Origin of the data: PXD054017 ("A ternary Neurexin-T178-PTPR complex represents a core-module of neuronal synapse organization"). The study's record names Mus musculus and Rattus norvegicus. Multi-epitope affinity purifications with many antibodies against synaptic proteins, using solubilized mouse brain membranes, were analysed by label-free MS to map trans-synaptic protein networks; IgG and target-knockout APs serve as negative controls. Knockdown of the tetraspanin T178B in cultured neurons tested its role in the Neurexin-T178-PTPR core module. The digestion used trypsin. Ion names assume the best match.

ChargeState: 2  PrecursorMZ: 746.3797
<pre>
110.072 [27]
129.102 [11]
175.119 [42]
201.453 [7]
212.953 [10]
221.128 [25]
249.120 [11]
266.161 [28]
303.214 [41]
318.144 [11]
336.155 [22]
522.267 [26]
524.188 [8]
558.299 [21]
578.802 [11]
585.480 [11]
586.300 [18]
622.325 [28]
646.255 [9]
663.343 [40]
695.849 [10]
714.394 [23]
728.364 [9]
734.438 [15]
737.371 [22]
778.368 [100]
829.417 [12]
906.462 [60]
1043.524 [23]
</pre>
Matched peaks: y1 at 175.12 | y2 at 303.21 | y6 at 663.34 | y7 at 778.37 | y8 at 906.46 | y9 at 1043.52 | y9^2 at 522.27 | y10^2 at 578.80 | y11^2 at 622.33 | y12^2 at 695.85 | b2 at 249.12 | b3 at 336.16 | b5 at 586.30 | b6 at 714.39 | b7 at 829.42 | b3-18 at 318.14 | a2 at 221.13 | a5 at 558.30 | precursor-18^2 at 737.37 | int(HK) at 266.16 | imm H at 110.07
Call: TFSLHKN[+0.9840]GSSEKR [99%]
Elemental formula: C63H102N20O22; Monoisotopic mass: 1490.7478 Da; Bond coverage: 9 of 12; Precursor neutral mass: 1490.745 Da; Order not shown by the fragments: G8-E11